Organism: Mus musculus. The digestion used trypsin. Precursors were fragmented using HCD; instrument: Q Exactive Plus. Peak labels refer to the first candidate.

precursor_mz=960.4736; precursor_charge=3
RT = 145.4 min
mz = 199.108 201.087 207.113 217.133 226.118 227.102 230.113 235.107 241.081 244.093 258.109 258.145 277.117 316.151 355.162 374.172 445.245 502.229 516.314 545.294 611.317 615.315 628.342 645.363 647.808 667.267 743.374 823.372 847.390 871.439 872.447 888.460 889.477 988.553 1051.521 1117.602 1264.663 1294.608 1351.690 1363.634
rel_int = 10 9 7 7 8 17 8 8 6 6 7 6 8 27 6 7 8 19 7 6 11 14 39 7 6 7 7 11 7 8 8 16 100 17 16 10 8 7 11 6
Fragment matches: 207.113: internal SF-CO, 230.113: internal EQ-CO, 235.107: internal SF, 244.093: internal NE, 258.109: internal EQ, 258.145: y(2)-NH3, 277.117: internal FE, 374.172: internal PFE, 445.245: y(7) 2+, 502.229: internal PFEQ, 516.314: y(4), 611.317: b(5)-NH3, 615.315: internal PFEQI, 628.342: b(5), 645.363: y(5), 647.808: b(10) 2+, 743.374: internal PFEQIQ, 871.439: b(7)-NH3, 872.447: y(7)-NH3, 888.460: b(7), 889.477: y(7), 988.553: y(8), 1051.521: b(8), 1117.602: y(9), 1264.663: y(10), 1294.608: b(10), 1351.690: y(11), 1363.634: b(11)-H2O
Top hit: (cam)-KNTLNPYYNESFSFEVPFEQIQK
Conf.: toss-up
Next best: K(cam)NTLNPYYNESFSFEVPFEQIQK [long shot]
Too few site-determining ions to place the modification firmly.
Neutral mass: 2878.399 Da